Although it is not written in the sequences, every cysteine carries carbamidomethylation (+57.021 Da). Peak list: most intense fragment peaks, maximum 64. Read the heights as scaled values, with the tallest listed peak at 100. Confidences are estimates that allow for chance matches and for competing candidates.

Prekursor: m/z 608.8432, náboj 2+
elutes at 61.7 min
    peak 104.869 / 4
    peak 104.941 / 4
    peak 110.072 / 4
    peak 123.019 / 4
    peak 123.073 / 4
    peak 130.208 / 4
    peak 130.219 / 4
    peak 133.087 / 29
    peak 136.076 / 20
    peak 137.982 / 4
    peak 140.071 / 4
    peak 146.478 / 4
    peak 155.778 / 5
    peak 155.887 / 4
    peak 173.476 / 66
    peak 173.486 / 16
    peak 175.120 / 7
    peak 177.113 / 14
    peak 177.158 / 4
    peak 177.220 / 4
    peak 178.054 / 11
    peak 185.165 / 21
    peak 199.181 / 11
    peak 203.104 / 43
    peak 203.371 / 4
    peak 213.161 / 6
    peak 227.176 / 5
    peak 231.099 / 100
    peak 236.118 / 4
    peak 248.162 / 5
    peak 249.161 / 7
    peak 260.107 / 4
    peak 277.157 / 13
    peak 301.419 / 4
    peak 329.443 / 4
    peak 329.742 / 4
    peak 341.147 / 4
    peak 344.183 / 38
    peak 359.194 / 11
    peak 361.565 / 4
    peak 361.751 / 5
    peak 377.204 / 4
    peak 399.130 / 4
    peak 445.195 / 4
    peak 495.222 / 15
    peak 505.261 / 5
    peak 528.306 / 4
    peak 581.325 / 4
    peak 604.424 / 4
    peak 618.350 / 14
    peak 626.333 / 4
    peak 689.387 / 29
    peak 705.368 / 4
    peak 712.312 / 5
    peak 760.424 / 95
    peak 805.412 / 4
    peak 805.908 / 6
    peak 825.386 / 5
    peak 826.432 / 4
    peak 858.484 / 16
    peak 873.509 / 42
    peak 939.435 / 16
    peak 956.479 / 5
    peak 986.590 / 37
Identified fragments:
| m/z | ion |
|---|---|
| 248.162 | y2 |
| 377.204 | y3 |
| 505.261 | y4 |
| 618.350 | y5 |
| 689.387 | y6 |
| 760.424 | y7 |
| 873.509 | y8 |
| 986.590 | y9 |
| 231.099 | b2 |
| 344.183 | b3 |
| 528.306 | b5 |
| 359.194 | y3-18 |
| 203.104 | a2 |
| 199.181 | internal-LL-28 |
| 227.176 | internal-LL |
Best hit: TELLAALQETK - 99%
Mods: none; Formula: C53H93N13O19; Calculated monoisotopic mass: 1215.6711 Da; Precursor mass error: +0.6 ppm; Backbone bonds with an ion: 8 of 10

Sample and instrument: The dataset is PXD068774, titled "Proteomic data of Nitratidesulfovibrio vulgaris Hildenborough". Sample organism: Nitratidesulfovibrio vulgaris str. Hildenborough. The sample: strain: Hildenborough DSM 644; material: whole cell pellet; treatment: no sulfamethoxazole; dose: 0 µM; medium: hydrogen, acetate, sulfate; time: day 31, late stationary phase; extract: tryptic digest of crude extract. Digest: trypsin. The instrument was Orbitrap Fusion, and the fragmentation method was HCD.